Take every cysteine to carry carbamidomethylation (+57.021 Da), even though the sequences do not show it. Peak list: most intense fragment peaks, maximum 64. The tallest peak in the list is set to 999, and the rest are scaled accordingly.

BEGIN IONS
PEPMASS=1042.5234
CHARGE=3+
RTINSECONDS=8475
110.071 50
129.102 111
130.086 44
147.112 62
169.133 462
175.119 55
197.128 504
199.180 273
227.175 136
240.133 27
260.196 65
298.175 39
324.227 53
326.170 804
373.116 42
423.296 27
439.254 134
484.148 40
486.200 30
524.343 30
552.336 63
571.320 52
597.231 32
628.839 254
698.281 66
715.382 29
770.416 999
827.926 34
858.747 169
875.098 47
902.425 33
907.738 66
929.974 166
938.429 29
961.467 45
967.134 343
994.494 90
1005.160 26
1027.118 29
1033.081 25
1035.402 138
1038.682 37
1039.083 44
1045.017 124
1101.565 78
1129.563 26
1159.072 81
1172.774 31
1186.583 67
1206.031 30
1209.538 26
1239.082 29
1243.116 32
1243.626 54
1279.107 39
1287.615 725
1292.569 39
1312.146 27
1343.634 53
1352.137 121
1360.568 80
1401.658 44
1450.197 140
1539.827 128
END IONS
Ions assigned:
169.133 → int(PV-CO)
175.119 → y1
197.128 → int(PV)
199.180 → a2
227.175 → b2
324.227 → b3
326.170 → int(PVE)
373.116 → int(PCD)
423.296 → b4
439.254 → int(LPVE)
486.200 → int(VEPC)
524.343 → a5
552.336 → b5
628.839 → y10++
698.281 → int(PVEPCD)
770.416 → y13++
827.926 → y14++
929.974 → y16++
967.134 → y25+++
994.494 → y17++
1045.017 → y18++
1101.565 → y19++
1159.072 → y20++
1239.082 → y21++
1279.107 → y22-NH3++
1287.615 → y22++
1343.634 → y23-NH3++
1352.137 → y23++
1401.658 → y24++
1450.197 → y25++
1539.827 → y13
Top hit: LLPVEPCDLTEGFDPSVPPRTPQEYLR
Conf.: 99%
Intensity explained: 79%
Backbone bonds with an ion: 14 of 26
Species: Homo sapiens
Measured neutral mass: 3124.548 Da
Order not shown by the fragments: G12-F13, P15-V17, P18-L26

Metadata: Organism: Homo sapiens. The sample: method: strong cation exchange fractionation; extract: strong cation exchange peptide fraction; fraction: SCX fraction 5. Digestion was done with trypsin. MS/MS fragmentation: HCD.